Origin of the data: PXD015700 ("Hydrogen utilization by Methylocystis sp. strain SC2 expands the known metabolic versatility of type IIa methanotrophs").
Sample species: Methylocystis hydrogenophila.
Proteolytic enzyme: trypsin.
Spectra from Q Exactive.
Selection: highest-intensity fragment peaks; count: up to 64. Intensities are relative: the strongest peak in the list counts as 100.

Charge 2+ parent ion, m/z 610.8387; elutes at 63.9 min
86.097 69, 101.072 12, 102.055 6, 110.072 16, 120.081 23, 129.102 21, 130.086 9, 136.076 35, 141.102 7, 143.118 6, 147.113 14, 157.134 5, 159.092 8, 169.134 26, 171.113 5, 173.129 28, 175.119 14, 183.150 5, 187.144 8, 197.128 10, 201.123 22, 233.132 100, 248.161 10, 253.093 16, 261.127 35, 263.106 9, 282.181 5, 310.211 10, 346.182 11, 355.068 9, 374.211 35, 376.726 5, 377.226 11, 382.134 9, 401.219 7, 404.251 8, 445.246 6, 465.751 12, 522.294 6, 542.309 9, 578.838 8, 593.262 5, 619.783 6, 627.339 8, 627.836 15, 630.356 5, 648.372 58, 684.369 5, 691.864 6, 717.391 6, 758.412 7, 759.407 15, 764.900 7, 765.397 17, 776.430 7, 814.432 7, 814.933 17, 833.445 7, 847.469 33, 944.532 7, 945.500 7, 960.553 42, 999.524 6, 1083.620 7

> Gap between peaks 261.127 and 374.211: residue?
Here the gap is 113.084, a match for leucine or isoleucine (L/I) with its residue mass of 113.084.

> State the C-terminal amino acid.
The residue is lysine (K).

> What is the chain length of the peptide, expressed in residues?
11 residues long.

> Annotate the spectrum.
  147.113 y1 +K
  248.161 y2 +T
  404.251 y4 +GV
  648.372 y6 +PF
  776.430 y7 +Q
  847.469 y8 +A
  960.553 y9 +L
  261.127 b2 +M(ox)I
  374.211 b3 +L
  445.246 b4 +A
  129.102 y1-18
  130.086 y1-17
  630.356 y6-18
  759.407 y7-17
  197.128 b2-64
  310.211 b3-64
  233.132 a2
  578.838 precursor-64^2+
  173.129 internal VT-28
  201.123 internal VT
  401.219 internal PFGV
  86.097 immonium L/I
  101.072 immonium Q
  120.081 immonium F

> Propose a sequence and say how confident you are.
M(ox)ILAQPFGVTK
Confidence in the match: 0.99
Other possibilities: -